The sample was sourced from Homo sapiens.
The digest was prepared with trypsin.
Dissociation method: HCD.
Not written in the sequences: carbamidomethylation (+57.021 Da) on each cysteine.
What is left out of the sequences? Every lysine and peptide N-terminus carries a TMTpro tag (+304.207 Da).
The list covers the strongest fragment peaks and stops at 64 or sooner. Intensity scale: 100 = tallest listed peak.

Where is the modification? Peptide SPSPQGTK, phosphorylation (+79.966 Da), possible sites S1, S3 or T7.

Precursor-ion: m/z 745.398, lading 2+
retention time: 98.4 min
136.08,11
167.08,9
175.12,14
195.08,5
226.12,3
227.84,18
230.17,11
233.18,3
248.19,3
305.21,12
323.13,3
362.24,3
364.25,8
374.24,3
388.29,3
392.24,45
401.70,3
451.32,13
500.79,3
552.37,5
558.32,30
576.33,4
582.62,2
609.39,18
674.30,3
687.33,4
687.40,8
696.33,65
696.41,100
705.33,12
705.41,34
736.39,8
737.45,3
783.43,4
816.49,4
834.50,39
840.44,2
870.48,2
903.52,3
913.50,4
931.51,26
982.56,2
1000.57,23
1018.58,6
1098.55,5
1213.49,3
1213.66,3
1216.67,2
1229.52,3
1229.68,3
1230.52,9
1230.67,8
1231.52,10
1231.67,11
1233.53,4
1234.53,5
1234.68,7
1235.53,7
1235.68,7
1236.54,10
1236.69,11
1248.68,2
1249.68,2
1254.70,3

The peptide is SPS(+79.97)PQGTK, with the modification on S3. The modification must be on S3, not on S1, to fit b1 at 392.24 and y7 at 1098.55. Fits S3, not T7: y2 at 552.37, y3 at 609.39 and y5 at 834.50.

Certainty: near certain
Peaks accounted for:
m/z 451.32: y1 +K
m/z 552.37: y2 +T
m/z 609.39: y3 +G
m/z 737.45: y4 +Q
m/z 834.50: y5 +P
m/z 1098.55: y7 +PS(+79.97)
m/z 392.24: b1 +S
m/z 816.49: y5-H2O
m/z 903.52: y6-H3PO4
m/z 1000.57: y7-H3PO4
m/z 500.79: y7-H3PO4^2
m/z 558.32: b3-H3PO4
m/z 783.43: b5-H3PO4
m/z 364.25: a1
m/z 696.41: p-H3PO4^2
m/z 736.39: p-H2O^2
m/z 226.12: int. PQ
m/z 305.21: whole tag